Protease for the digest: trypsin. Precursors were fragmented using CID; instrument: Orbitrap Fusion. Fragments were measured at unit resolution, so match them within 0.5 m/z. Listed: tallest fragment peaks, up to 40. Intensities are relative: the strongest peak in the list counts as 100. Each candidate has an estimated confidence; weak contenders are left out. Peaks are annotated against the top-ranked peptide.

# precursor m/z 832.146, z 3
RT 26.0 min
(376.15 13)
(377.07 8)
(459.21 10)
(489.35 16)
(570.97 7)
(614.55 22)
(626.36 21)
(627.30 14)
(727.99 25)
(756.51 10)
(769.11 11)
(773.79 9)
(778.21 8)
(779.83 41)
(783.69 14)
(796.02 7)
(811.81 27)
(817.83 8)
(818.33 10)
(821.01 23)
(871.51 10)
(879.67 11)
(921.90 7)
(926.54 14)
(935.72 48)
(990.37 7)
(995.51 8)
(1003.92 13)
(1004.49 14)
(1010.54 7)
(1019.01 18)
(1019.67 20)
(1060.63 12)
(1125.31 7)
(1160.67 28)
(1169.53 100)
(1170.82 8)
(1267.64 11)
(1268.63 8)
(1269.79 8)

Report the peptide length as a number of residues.
Peptide length = 15 residues.

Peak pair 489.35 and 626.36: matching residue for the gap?
A difference of 137.01 is observed; it matches histidine (H), residue mass 137.06.

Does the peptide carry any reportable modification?
Yes, specifically a TMT 6/10/11-plex tag on the N-terminus, a TMT 6/10/11-plex tag on K4 and a TMT 6/10/11-plex tag on K15.

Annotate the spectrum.
376.15 y1 +K[TMT6plex] | 489.35 y2 +L | 626.36 y3 +H | 1267.64 y8 | 1019.01 y13(2+) | 459.21 b2 +[TMT6plex]-ND | 570.97 b6(2+) | 614.55 b7(2+) +S | 778.21 b10(2+) +PET | 1003.92 b13(2+) +WQH | 1010.54 b5-NH3 | 769.11 b10-H2O(2+) | 1268.63 y8+i

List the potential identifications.
[TMT6plex]-NDNK[TMT6plex]PLSPETWQHLK[TMT6plex]
How sure: almost certain
Not ruled out: none

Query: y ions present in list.
y1, y2, y3, y8 and y13.